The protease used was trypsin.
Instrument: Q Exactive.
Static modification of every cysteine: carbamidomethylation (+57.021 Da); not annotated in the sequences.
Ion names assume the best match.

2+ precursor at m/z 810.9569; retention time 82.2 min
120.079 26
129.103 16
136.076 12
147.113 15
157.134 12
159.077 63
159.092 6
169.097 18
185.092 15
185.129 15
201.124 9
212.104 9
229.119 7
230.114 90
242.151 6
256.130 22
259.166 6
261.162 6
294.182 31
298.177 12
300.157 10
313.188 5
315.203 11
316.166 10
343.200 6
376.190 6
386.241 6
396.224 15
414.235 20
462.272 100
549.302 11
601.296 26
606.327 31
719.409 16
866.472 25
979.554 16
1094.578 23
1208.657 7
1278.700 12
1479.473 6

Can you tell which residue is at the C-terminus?
K = lysine.

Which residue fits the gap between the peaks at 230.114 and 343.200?
The difference is 113.086, which corresponds to leucine or isoleucine (L/I), residue mass 113.084.

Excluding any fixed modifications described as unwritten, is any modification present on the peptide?
No reportable modification.

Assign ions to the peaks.
147.113 -> y1+ +K, 294.182 -> y2+ +F, 462.272 -> y4+ +PA, 549.302 -> y5+ +S, 606.327 -> y6+ +G, 719.409 -> y7+ +L, 866.472 -> y8+ +F, 979.554 -> y9+ +I, 1094.578 -> y10+ +D, 1278.700 -> y12+ +AI, 159.077 -> b2+ +TG, 230.114 -> b3+ +A, 343.200 -> b4+ +L, 414.235 -> b5+ +A, 129.103 -> y1-H2O+, 212.104 -> b3-H2O+, 396.224 -> b5-H2O+, 315.203 -> a4+, 386.241 -> a5+, 157.134 -> int. AL-CO, 169.097 -> int. PA, 185.092 -> int. SP, 185.129 -> int. AL, 201.124 -> int. ID-CO, 229.119 -> int. ID, 242.151 -> int. GAL, 256.130 -> int. SPA, 261.162 -> int. IF, 300.157 -> int. AID, 313.188 -> int. GALA, 316.166 -> int. PAF, 376.190 -> int. DIF, 120.079 -> imm(F)

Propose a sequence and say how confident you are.
1) TGALAIDIFLGSPAFK, probability 0.99

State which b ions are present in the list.
b2, b3, b4 and b5.

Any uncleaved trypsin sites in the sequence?
Zero missed sites.